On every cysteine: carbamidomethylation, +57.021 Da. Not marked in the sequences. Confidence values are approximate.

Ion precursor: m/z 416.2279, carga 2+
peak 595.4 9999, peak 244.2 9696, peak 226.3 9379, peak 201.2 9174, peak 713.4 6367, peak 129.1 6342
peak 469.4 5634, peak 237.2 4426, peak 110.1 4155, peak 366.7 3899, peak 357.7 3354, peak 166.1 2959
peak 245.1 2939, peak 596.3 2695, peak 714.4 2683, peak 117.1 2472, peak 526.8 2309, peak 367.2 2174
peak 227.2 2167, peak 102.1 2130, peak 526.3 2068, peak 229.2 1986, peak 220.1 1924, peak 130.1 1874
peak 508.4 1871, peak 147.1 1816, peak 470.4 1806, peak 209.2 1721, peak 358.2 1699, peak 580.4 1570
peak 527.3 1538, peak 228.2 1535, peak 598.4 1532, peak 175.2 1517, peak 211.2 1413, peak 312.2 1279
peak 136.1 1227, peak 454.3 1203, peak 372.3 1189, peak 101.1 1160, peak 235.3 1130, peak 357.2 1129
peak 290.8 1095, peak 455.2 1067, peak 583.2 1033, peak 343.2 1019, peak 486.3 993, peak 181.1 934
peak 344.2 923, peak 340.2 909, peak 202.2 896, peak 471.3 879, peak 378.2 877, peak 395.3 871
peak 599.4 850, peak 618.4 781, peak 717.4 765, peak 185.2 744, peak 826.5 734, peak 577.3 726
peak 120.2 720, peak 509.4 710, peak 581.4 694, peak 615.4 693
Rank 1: VHSIGYR
How sure: 99%
Also possible: n/a
PTMs: none; Calculated monoisotopic mass: 830.4399 Da; Error: +1.6 ppm; Backbone bonds with an ion: 5 of 6; Protein match: GINS subunit domain-containing protein (Nmar_0241, A9A309); Organism: Nitrosopumilus maritimus; Observed mass: 830.441 Da; Order taken from the database: G5-Y6
Fragment annotation: y_1 (175.2), y_3 (395.3), y_4 (508.4), y_5 (595.4), y_6++ (366.7), b_2 (237.2), y_3-NH3 (378.2), y_5-H2O (577.3), a_2 (209.2), imm H (110.1), imm Y (136.1), y_4 isotope (509.4), y_5 isotope (596.3)

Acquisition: The sample was taken from Nitrosopumilus maritimus SCM1. Sample conditions: strain: SCM1; material: whole cells; medium: trace metal clean medium with 1 mM ammonia. The digestion used trypsin. Analysis was carried out on Orbitrap Fusion. Expect fragment mass errors of up to 0.5 m/z.